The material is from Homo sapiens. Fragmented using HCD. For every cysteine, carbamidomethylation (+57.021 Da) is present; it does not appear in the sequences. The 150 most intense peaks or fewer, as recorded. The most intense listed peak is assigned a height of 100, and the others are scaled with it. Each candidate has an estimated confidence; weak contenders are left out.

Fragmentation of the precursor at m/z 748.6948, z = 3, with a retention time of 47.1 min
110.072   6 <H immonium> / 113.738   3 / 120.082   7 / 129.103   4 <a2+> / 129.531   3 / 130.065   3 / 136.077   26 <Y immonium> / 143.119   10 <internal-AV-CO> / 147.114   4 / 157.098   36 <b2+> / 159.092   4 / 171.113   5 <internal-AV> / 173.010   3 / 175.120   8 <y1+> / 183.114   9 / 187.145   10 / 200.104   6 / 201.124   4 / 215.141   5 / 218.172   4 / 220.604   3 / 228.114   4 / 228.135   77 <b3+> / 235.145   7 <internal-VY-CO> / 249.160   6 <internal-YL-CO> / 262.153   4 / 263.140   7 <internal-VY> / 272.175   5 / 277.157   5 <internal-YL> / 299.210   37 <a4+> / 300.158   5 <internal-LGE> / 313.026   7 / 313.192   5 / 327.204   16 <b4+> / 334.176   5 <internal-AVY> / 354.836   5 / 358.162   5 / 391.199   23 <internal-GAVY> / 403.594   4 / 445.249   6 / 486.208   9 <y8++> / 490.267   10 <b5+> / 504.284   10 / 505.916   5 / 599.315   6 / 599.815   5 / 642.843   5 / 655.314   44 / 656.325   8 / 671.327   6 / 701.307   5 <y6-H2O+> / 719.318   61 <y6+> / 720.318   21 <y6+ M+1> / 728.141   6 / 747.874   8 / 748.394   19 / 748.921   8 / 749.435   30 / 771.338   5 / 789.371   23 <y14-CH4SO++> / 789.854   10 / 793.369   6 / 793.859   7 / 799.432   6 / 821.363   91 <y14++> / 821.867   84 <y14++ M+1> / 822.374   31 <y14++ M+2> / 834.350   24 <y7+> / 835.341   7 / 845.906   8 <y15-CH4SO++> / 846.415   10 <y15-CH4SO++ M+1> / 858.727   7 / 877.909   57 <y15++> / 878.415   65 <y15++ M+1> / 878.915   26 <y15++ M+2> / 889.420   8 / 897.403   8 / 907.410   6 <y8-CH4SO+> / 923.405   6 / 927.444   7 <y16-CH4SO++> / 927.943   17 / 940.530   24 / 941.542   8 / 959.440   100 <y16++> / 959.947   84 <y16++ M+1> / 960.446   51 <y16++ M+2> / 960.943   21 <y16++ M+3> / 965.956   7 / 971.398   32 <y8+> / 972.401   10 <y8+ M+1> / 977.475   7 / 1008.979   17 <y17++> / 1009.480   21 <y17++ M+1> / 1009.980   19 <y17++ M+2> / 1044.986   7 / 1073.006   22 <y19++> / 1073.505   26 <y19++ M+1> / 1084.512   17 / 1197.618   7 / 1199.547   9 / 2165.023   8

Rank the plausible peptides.
VGAVYLGEEELLHDPM(+15.99)GQDR (prob. 0.99)

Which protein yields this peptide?
Thioredoxin domain-containing protein 15 (TXNDC15, Q96J42), residues 54 to 73.